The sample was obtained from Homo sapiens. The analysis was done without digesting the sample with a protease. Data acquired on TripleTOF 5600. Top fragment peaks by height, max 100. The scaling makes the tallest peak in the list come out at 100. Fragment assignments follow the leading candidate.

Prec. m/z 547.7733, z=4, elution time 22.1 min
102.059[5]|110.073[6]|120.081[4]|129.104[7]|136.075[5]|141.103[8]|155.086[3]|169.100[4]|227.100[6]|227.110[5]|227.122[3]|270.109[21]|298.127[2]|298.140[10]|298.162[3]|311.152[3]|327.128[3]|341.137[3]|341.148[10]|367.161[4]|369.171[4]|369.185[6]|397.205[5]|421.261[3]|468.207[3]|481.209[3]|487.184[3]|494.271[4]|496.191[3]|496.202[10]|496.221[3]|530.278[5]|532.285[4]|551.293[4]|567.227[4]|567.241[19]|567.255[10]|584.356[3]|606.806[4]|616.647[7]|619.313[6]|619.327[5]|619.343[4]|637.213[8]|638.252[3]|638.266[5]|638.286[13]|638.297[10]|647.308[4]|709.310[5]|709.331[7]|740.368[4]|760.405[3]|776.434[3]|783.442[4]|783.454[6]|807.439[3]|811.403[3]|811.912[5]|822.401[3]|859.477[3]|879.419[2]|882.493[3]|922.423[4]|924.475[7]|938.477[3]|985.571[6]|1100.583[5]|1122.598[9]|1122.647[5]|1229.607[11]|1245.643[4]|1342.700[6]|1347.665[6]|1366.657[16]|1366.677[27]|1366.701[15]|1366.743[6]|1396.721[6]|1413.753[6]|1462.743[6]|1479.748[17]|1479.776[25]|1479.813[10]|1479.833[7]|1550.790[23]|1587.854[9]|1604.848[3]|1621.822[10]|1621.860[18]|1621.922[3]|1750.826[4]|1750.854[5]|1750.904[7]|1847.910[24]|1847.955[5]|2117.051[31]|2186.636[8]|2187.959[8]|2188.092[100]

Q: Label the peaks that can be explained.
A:
  110.07 imm. H
  141.10 a2
  169.10 b2
  270.11 internal PGD
  298.14 internal PEA
  341.15 b4
  367.16 internal PGDP
  496.20 internal PGDPE
  567.24 b6
  616.65 y16+++
  619.33 y10++
  638.29 b7
  709.31 b8
  822.40 b9
  924.48 y16++
  1122.60 y9
  1366.68 y11
  1462.74 y12-NH3
  1479.78 y12
  1550.79 y13
  1621.82 y14
  1750.90 y15
  1847.96 y16
  2117.05 y19
  2188.09 precursor

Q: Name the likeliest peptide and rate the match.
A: APGDPEAALEDNLARIRENH - 0.99